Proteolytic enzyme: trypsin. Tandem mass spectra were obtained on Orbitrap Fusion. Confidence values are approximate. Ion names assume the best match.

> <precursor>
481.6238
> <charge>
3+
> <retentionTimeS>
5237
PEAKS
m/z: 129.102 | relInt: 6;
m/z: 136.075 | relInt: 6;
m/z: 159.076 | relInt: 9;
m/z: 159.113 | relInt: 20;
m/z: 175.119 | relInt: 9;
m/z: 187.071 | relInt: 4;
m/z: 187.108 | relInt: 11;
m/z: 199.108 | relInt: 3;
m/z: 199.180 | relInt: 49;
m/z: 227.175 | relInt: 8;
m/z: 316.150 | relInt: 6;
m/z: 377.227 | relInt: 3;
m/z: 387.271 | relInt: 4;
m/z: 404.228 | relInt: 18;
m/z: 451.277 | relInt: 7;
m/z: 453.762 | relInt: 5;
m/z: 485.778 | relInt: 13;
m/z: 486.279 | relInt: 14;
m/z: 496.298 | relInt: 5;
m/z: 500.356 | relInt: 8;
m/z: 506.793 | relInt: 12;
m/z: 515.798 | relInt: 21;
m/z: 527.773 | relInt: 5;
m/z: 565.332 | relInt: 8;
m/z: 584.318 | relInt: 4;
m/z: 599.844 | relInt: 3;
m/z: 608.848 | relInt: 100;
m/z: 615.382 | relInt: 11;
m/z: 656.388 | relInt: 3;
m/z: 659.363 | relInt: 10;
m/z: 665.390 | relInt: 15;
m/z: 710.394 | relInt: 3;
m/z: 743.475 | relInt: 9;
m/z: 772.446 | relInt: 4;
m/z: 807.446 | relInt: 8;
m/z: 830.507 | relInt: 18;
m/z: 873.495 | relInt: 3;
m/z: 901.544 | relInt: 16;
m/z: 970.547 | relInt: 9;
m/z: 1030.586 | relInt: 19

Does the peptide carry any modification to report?
No, none.

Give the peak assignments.
159.076 -> AS internal, 159.113 -> SV-28 internal, 175.119 -> y1, 187.108 -> SV internal, 199.180 -> a2, 227.175 -> b2, 316.150 -> SVE internal, 387.271 -> y3, 451.277 -> y8^2, 500.356 -> y4, 506.793 -> y9-18^2, 515.798 -> y9^2, 565.332 -> y10^2, 599.844 -> y11-18^2, 608.848 -> y11^2, 615.382 -> y5, 656.388 -> y12-18^2, 665.390 -> y12^2, 743.475 -> y6, 830.507 -> y7, 901.544 -> y8, 1030.586 -> y9

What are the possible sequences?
{"LISVEASKDIVLR": "99%"}

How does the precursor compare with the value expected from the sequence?
The error is -0.6 ppm relative to the theoretical m/z of 481.6241.

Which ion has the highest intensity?
m/z 608.848 = y11^2; the last 11 residues (SVEASKDIVLR), charge 2+.

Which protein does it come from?
Zinc ABC transporter solute-binding protein (ABID13_003005, A0A3E2VME1, Enterocloster citroniae), residues 128 to 140.